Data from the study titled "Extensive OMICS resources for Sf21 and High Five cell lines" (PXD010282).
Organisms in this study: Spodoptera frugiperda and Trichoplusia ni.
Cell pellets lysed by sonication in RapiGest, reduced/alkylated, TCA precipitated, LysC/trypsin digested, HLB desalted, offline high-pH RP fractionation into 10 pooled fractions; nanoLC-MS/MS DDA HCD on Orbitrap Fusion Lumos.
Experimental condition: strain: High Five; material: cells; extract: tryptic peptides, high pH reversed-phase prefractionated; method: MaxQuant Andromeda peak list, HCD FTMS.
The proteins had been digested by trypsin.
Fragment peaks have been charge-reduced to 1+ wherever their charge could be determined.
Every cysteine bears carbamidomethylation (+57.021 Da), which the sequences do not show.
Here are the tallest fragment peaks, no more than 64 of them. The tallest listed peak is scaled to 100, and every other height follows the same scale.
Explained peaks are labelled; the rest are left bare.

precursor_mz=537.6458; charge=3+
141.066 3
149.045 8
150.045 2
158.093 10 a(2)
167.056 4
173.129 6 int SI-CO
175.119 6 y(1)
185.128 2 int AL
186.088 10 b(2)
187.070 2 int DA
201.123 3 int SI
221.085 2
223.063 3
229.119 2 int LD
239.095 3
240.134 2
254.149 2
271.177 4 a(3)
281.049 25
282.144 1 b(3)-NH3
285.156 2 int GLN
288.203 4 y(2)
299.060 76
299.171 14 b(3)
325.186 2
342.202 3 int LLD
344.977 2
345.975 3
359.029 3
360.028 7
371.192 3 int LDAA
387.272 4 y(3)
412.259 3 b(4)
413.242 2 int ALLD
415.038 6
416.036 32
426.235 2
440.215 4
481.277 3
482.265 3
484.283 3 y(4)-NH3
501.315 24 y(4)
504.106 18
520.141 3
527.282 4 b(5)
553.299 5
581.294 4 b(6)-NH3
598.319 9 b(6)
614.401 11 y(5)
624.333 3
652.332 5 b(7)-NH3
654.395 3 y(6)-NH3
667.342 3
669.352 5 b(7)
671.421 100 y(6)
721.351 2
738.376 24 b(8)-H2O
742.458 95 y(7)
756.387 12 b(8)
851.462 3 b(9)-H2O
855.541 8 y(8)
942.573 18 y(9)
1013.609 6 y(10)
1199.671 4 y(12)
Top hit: NALLDAASIAGLNVLR [very high, 99%]
Mods: none; Explained intensity: 65%; Bonds covered: 14 of 15; Protein: 97 kDa heat shock protein isoform X1 (LOC113508321, A0A7E5X348); Taxon: Trichoplusia ni